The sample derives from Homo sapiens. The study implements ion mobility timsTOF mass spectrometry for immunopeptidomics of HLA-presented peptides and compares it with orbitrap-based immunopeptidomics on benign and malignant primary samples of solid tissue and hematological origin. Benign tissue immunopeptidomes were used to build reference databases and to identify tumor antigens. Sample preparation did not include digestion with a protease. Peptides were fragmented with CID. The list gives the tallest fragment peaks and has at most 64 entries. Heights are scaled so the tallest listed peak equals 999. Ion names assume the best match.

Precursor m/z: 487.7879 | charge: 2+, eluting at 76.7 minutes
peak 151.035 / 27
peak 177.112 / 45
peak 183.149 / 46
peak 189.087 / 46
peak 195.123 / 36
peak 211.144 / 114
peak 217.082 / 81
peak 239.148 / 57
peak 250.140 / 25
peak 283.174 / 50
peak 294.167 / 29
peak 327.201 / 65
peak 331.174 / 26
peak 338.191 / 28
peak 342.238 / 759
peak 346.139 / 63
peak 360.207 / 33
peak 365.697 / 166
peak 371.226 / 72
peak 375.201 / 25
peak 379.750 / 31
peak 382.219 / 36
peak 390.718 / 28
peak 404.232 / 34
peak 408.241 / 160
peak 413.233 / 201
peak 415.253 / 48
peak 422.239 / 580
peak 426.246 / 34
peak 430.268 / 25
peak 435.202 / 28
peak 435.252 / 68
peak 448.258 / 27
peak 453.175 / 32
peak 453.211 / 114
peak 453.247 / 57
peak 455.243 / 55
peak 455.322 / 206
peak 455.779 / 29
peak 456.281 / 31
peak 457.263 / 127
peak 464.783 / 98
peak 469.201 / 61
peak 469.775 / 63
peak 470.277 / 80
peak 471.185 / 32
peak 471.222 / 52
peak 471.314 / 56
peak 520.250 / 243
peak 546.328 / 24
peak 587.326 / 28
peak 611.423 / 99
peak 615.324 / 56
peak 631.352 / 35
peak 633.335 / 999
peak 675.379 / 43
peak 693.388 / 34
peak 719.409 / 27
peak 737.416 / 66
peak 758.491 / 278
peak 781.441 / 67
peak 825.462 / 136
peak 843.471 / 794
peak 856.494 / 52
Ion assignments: internal-IP-28 183.149 | a2 189.087 | internal-IP 211.144 | b2 217.082 | y3 342.238 | b3-18 346.139 | b6^2 365.697 | y6^2 379.750 | b7-18^2 413.233 | b7^2 422.239 | y7^2 430.268 | y4 455.322 | b4 520.250 | y5 611.423 | b5-18 615.324 | b5 633.335 | y6 758.491 | b7-18 825.462 | b7 843.471
Suggested sequence: DTFRIPLI [secure]
Chemical formula: C46H75N11O12
Monoisotopic mass: 973.5597 Da
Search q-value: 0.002
Precursor neutral mass: 973.561 Da